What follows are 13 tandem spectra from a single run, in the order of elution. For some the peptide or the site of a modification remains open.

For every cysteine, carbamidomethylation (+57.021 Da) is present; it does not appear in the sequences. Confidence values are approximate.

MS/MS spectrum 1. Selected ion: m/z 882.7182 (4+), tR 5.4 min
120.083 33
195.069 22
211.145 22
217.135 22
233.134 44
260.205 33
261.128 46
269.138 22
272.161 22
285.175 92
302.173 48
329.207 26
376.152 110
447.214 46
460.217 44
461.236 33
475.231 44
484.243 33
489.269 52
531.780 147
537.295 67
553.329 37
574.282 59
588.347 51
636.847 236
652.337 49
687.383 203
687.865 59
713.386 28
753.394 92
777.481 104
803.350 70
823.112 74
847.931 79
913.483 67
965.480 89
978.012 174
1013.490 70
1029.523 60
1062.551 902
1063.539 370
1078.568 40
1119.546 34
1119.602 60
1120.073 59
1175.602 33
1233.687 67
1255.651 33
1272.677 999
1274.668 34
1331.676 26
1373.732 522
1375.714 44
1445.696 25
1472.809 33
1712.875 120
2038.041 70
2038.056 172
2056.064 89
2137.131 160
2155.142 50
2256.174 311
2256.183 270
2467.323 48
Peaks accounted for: 489.269 = y4; 965.480 = y8; 1062.551 = y9; 531.780 = y9++; 1272.677 = y11; 636.847 = y11++; 1373.732 = y12; 1472.809 = y13; 777.481 = b7; 1712.875 = b16; 913.483 = b17++; 978.012 = b18++; 652.337 = b18+++; 2056.064 = b19; 2155.142 = b20; 2256.174 = b21; 1255.651 = y11-NH3; 1029.523 = y19-NH3++; 847.931 = b16-H2O++; 2038.041 = b19-H2O; 2137.131 = b20-H2O; 1119.602 = b21-H2O++; 1120.073 = b21-NH3++; 211.145 = int PL; 302.173 = int TVT; 376.152 = int M[+15.9949]VE; 120.083 = imm F
Best match: RQPLGPKPGFM[+15.9949]VEGTTIETVTPIPYDVVNDLK
Confidence: 0.90

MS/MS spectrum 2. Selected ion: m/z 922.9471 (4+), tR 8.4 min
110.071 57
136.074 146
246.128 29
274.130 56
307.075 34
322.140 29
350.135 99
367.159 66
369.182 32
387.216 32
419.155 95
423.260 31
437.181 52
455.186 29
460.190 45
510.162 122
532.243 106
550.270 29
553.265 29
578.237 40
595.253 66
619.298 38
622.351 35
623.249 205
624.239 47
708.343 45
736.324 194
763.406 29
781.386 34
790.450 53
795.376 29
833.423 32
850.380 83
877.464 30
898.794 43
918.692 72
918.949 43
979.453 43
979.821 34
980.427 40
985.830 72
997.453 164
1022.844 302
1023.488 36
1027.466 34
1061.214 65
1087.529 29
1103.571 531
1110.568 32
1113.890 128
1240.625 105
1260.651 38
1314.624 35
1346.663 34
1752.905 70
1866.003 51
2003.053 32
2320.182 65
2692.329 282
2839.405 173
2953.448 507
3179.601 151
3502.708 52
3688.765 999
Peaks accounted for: 423.260 = y3; 622.351 = y5; 790.450 = y7; 877.464 = y8; 1103.571 = y10; 1240.625 = y11; 833.423 = y16++; 1752.905 = y17; 1866.003 = y18; 2003.053 = y19; 2320.182 = y22; 1260.651 = y24++; 2692.329 = y26; 1346.663 = y26++; 2839.405 = y27; 2953.448 = y28; 1022.844 = y29+++; 3179.601 = y30; 1113.890 = y31+++; 3502.708 = y32; 350.135 = b3; 510.162 = b4; 623.249 = b5; 736.324 = b6; 850.380 = b7; 997.453 = b8; 387.216 = y7-NH3++; 979.453 = b8-H2O; 980.427 = b8-NH3; 322.140 = a3; 595.253 = a5; 708.343 = a6; 918.692 = p-NH3++++; 3688.765 = p; 455.186 = int TTDH; 550.270 = int YCLL; 553.265 = int PESPAA; 110.071 = imm H; 136.074 = imm Y; 918.949 = p-NH3++++ iso1
Best match: DAYCLLNFGDSITTDHISPAGSIHPESPAAQYLK
Confidence: 0.99

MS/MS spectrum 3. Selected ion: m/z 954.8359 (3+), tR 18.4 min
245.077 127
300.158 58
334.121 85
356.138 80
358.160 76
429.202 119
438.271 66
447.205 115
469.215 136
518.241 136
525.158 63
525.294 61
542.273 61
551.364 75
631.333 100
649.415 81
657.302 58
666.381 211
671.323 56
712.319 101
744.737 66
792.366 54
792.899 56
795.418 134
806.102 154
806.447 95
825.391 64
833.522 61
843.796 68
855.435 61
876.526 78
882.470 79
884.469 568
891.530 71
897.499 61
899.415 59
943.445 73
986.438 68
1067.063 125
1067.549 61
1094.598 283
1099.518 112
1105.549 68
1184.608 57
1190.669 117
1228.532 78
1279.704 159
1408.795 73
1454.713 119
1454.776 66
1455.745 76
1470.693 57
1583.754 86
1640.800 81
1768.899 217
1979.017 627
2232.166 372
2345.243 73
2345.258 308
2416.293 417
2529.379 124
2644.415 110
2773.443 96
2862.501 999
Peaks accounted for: 334.121 = y3; 447.205 = y4; 518.241 = y5; 631.333 = y6; 884.469 = y9; 1094.598 = y11; 1279.704 = y13; 1408.795 = y14; 356.138 = b3; 469.215 = b4; 657.302 = b6; 899.415 = b10; 986.438 = b11; 1099.518 = b12; 671.323 = b14++; 1454.713 = b15; 1583.754 = b16; 1640.800 = b17; 1768.899 = b18; 1979.017 = b20; 1067.063 = b22++; 2232.166 = b23; 2345.258 = b24; 2416.293 = b25; 2529.379 = b26; 2644.415 = b27; 2773.443 = b28; 429.202 = y4-H2O; 2862.501 = p; 245.077 = int DE; 300.158 = int LEG; 358.160 = int LDE; 438.271 = int PGVLA
Best match: MSHISTGGGASLELLEGKPLPGVLALDEA
Confidence: 0.99

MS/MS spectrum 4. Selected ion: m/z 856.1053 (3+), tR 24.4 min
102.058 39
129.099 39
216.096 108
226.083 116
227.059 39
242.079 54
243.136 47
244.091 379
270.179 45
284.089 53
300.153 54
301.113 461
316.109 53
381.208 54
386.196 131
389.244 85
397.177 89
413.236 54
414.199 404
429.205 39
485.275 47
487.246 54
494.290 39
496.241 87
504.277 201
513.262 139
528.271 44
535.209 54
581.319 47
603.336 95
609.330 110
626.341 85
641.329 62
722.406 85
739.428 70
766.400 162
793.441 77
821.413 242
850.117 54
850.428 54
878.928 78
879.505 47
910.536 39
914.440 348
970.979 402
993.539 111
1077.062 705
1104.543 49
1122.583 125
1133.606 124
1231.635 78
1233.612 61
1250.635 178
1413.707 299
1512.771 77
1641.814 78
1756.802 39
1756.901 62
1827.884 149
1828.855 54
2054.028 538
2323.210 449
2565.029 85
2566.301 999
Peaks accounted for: 389.244 = y3; 504.277 = y4; 603.336 = y5; 766.400 = y6; 879.505 = y7; 993.539 = y8; 1122.583 = y9; 1250.635 = y10; 1413.707 = y11; 1512.771 = y12; 1641.814 = y13; 821.413 = y13++; 878.928 = y14++; 1827.884 = y15; 914.440 = y15++; 970.979 = y16++; 2054.028 = y17; 1077.062 = y18++; 1133.606 = y19++; 2323.210 = y20; 244.091 = b2; 301.113 = b3; 414.199 = b4; 513.262 = b5; 626.341 = b6; 739.428 = b7; 487.246 = y4-NH3; 1233.612 = y10-NH3; 226.083 = b2-H2O; 284.089 = b3-NH3; 397.177 = b4-NH3; 496.241 = b5-NH3; 609.330 = b6-NH3; 722.406 = b7-NH3; 793.441 = b8-NH3; 216.096 = a2; 485.275 = a5; 850.117 = p-H2O+++; 850.428 = p-NH3+++; 2566.301 = p; 270.179 = int GLV; 300.153 = int EGL
Best match: NEGLVLLADEVYQENIYVDNKK
Confidence: 0.99

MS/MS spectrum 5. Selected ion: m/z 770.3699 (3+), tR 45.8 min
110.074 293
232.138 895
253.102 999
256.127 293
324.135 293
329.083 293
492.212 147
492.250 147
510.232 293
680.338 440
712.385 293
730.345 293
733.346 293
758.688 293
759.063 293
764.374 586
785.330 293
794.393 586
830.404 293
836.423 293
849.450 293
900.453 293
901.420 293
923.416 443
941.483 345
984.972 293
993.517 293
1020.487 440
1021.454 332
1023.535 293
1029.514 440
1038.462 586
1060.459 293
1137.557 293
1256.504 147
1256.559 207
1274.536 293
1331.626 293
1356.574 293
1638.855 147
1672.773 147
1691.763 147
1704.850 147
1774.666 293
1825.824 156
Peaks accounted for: 232.138 = y2; 680.338 = y6; 794.393 = y7; 923.416 = y8; 1038.462 = y9; 1331.626 = y12; 836.423 = y15++; 993.517 = y18++; 324.135 = b3; 510.232 = b5; 900.453 = b17++; 1021.454 = y9-NH3; 1256.559 = y11-H2O; 941.483 = y17-NH3++; 984.972 = y18-NH3++; 1020.487 = y19-NH3++; 492.212 = b5-H2O; 764.374 = p-H2O+++; 110.074 = imm H
Best match: DHASVQINIGHVDENGLYDGR
Confidence: 0.90

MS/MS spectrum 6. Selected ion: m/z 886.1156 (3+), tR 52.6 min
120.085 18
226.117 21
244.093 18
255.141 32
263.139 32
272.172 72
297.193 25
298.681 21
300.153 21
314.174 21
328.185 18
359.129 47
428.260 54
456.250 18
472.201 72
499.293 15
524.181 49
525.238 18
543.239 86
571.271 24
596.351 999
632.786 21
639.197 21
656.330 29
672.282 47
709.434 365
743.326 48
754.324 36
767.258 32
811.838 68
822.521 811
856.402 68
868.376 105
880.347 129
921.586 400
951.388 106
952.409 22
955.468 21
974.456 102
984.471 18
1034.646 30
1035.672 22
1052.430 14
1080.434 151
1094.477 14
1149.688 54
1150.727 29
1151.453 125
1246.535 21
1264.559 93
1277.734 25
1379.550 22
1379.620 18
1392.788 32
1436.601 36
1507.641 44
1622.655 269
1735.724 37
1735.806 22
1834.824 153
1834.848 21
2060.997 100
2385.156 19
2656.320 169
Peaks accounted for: 272.172 = y2; 428.260 = y4; 499.293 = y5; 596.351 = y6; 298.681 = y6++; 709.434 = y7; 822.521 = y8; 921.586 = y9; 1149.688 = y11; 1277.734 = y13; 1392.788 = y14; 524.181 = b5; 639.197 = b6; 767.258 = b7; 880.347 = b8; 951.388 = b9; 1080.434 = b10; 1151.453 = b11; 1264.559 = b12; 1436.601 = b14; 1507.641 = b15; 1622.655 = b16; 1735.724 = b17; 1834.824 = b18; 2060.997 = b20; 2385.156 = b24; 255.141 = y2-NH3; 1246.535 = b12-H2O; 1052.430 = a10; 2656.320 = p; 226.117 = int PAG; 244.093 = int DQ; 300.153 = int ALD; 328.185 = int DLV; 472.201 = int DDQL
Best match: GFM[+15.9949]GDDQLAEALDGADLVIIPAGVPR
Confidence: 0.99

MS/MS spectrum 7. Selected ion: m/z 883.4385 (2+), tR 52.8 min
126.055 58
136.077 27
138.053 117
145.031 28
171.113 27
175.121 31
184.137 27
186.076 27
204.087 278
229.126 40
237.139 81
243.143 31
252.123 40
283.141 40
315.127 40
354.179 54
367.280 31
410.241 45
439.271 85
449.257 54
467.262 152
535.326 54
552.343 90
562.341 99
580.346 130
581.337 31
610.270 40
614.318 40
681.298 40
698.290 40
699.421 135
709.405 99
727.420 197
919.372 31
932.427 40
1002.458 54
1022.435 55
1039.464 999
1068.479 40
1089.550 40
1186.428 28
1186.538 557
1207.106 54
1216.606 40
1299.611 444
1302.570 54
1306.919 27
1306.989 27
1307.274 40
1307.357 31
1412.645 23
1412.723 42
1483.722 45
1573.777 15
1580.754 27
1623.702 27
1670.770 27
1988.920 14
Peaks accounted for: 175.121 = y1; 1039.464 = y11; 1186.538 = y12; 1299.611 = y13; 1412.723 = y14; 1483.722 = y15; 283.141 = b4; 354.179 = b5; 467.262 = b6; 580.346 = b7; 727.420 = b8; 229.126 = y2-NH3; 1022.435 = y11-NH3; 449.257 = b6-H2O; 562.341 = b7-H2O; 709.405 = b8-H2O; 1573.777 = b18-H2O; 439.271 = a6; 699.421 = a8
Best match: GAGPALLFPSSSSSSSSAR
Confidence: 0.90

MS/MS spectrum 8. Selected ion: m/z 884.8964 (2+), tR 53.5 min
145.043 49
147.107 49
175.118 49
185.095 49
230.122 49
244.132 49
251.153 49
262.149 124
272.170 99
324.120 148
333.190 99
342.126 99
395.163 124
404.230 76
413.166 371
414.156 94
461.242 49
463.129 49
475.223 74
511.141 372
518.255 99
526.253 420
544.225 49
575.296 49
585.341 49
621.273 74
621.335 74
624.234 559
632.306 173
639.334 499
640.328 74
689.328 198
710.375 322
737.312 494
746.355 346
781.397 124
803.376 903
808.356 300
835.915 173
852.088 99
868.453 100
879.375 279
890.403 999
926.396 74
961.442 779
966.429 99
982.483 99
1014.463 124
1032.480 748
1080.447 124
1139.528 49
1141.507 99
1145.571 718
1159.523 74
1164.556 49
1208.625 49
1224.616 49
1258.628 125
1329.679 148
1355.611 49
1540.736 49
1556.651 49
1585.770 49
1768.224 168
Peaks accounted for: 175.118 = y1; 262.149 = y2; 333.190 = y3; 404.230 = y4; 461.242 = y5; 575.296 = y7; 632.306 = y8; 689.328 = y9; 746.355 = y10; 803.376 = y11; 890.403 = y12; 961.442 = y13; 1032.480 = y14; 1145.571 = y15; 1258.628 = y16; 1329.679 = y17; 511.141 = b4; 624.234 = b5; 737.312 = b6; 808.356 = b7; 879.375 = b8; 966.429 = b9; 1080.447 = b11; 1014.463 = y14-H2O; 342.126 = b3-H3PO4; 413.166 = b4-H3PO4; 526.253 = b5-H3PO4; 639.334 = b6-H3PO4; 710.375 = b7-H3PO4; 781.397 = b8-H3PO4; 868.453 = b9-H3PO4; 982.483 = b11-H3PO4; 835.915 = p-H3PO4++
Best match: [+42.0106]-S[+79.9663]TEALLAASGGGGGGGAASR
Confidence: 0.70
Alternatives: [+42.0106]-ST[+79.9663]EALLAASGGGGGGGAASR (confidence 0.25)

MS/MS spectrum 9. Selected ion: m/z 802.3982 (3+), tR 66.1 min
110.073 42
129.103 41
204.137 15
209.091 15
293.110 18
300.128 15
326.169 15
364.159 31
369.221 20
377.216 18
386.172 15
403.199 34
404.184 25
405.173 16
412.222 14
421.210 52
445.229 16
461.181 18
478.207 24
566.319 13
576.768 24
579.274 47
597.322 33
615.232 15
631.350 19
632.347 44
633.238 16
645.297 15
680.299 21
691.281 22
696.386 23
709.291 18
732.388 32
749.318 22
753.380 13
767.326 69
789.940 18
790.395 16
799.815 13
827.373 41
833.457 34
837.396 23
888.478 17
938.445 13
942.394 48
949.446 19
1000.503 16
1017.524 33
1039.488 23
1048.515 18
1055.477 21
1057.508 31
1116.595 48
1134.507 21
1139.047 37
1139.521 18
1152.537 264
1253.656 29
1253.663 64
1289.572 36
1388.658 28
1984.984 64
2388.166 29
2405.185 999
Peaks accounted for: 204.137 = y2; 364.159 = y3; 478.207 = y4; 680.299 = y6; 827.373 = y7; 942.394 = y8; 1055.477 = y9; 1152.537 = y10; 576.768 = y10++; 1289.572 = y11; 645.297 = y11++; 1388.658 = y12; 837.396 = y15++; 1984.984 = y18; 1057.508 = y19++; 1139.047 = y20++; 421.210 = b3; 732.388 = b6; 888.478 = b8; 1017.524 = b9; 1116.595 = b10; 1253.656 = b11; 129.103 = y1-H2O; 461.181 = y4-NH3; 1134.507 = y10-H2O; 1048.515 = y19-H2O++; 403.199 = b3-H2O; 404.184 = b3-NH3; 1000.503 = b9-NH3; 2405.185 = p; 326.169 = int PLD; 597.322 = int PTIGVE; 110.073 = imm H
Best match: KYEPTIGVEVHPLDFTTNCGK
Confidence: 0.99

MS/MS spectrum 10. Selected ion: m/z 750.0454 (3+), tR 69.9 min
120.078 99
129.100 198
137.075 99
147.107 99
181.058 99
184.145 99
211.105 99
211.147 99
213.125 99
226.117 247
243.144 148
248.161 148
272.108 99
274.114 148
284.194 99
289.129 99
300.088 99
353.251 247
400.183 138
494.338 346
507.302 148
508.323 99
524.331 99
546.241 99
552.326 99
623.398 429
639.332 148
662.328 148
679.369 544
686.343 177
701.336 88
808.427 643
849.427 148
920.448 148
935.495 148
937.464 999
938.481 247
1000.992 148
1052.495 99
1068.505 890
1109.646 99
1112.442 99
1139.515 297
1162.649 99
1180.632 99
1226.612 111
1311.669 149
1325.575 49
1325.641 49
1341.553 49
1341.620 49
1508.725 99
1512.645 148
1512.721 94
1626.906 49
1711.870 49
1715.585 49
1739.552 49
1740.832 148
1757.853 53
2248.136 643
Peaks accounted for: 248.161 = y2; 508.323 = y4; 679.369 = y6; 808.427 = y7; 937.464 = y8; 1068.505 = y9; 1341.620 = y12; 1512.645 = y15; 243.144 = b2; 623.398 = b6; 1180.632 = b13; 1311.669 = b14; 1740.832 = b18; 1000.992 = b20++; 920.448 = y8-NH3; 226.117 = b2-NH3; 507.302 = b5-NH3; 2248.136 = p; 494.338 = int PIAVI
Best match: NKPIAVIGGGDSAMEEGNFLTK
Confidence: 0.90

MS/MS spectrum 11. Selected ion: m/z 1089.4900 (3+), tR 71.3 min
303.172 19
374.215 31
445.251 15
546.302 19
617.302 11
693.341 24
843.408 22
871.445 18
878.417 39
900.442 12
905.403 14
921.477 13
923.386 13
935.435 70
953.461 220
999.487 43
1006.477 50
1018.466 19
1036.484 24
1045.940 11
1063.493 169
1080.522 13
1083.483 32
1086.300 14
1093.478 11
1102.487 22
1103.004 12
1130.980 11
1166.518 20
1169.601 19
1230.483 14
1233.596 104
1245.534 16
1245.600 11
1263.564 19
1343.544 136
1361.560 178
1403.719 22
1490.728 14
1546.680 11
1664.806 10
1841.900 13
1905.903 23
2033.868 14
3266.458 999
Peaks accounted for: 303.172 = y2; 374.215 = y3; 445.251 = y4; 546.302 = y5; 693.341 = y6; 878.417 = y8; 935.435 = y9; 1006.477 = y10; 1063.493 = y11; 1233.596 = y13; 617.302 = y13++; 1403.719 = y15; 1490.728 = y16; 1664.806 = y18; 1905.903 = y21; 953.461 = y21++; 1361.560 = b14; 2033.868 = b22; 1045.940 = b23++; 1102.487 = b24++; 1130.980 = b25++; 1166.518 = b26++; 1546.680 = b34++; 871.445 = y9-CH4SO; 1169.601 = y13-CH4SO; 1263.564 = b14-H3PO4; 1343.544 = b14-H2O; 923.386 = b20-H2O++; 1093.478 = b24-H2O++; 1083.483 = p-H2O+++; 3266.458 = p
Best match: ASS[+79.9663]PPHGDAGGFSIPGSSSSGLGLGAGGQM[+15.9949]TAAQR
Confidence: 0.70
Alternatives: AS[+79.9663]SPPHGDAGGFSIPGSSSSGLGLGAGGQM[+15.9949]TAAQR (confidence 0.20)

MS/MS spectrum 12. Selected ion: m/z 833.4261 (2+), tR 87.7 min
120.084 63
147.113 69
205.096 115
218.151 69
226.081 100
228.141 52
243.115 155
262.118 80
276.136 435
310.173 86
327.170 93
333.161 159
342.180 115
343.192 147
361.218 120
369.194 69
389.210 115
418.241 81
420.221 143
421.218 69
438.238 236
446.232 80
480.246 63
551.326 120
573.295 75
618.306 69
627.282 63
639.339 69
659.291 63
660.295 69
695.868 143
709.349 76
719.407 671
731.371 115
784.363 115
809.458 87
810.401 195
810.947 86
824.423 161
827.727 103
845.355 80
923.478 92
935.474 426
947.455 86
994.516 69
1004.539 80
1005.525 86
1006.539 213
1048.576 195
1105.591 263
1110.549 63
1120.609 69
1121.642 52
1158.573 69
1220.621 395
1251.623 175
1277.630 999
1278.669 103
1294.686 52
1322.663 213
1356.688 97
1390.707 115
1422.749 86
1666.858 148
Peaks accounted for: none
Best match: no reliable match

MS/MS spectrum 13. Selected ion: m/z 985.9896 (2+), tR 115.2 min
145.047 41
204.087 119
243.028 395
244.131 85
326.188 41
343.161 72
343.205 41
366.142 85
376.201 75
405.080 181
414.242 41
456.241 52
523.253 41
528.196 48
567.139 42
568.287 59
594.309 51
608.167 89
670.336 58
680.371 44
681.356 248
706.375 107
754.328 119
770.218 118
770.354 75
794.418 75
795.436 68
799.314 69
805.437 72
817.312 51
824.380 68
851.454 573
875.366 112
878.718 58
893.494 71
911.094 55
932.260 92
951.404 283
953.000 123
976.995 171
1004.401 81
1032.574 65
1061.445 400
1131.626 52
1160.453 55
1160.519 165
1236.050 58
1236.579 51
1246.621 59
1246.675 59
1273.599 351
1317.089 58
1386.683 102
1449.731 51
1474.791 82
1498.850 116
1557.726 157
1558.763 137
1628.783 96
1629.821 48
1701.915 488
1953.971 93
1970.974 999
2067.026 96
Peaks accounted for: 376.201 = y3; 523.253 = y4; 594.309 = y5; 754.328 = y6; 1061.445 = y9; 1160.519 = y10; 1273.599 = y11; 1386.683 = y12; 1557.726 = y14; 1628.783 = y15; 414.242 = b4; 680.371 = b7-H2O; 681.356 = b7-NH3; 893.494 = b9-NH3; 976.995 = p-H2O++; 1970.974 = p; 244.131 = int VGS
Best match: QTIAGNILVGSYCAFSNR
Confidence: 0.99

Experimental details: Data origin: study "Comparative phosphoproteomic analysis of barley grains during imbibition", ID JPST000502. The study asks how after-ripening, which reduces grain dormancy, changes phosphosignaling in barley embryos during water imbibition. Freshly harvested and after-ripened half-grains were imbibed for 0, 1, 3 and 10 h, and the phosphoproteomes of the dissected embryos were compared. Sample conditions: organism: Hordeum vulgare; strain: Golden Promise; material: embryo; extract: phosphopeptide enrichment (HAMMOC, titania). Proteins were digested with trypsin. The experiment used TripleTOF 5600 as its mass spectrometer.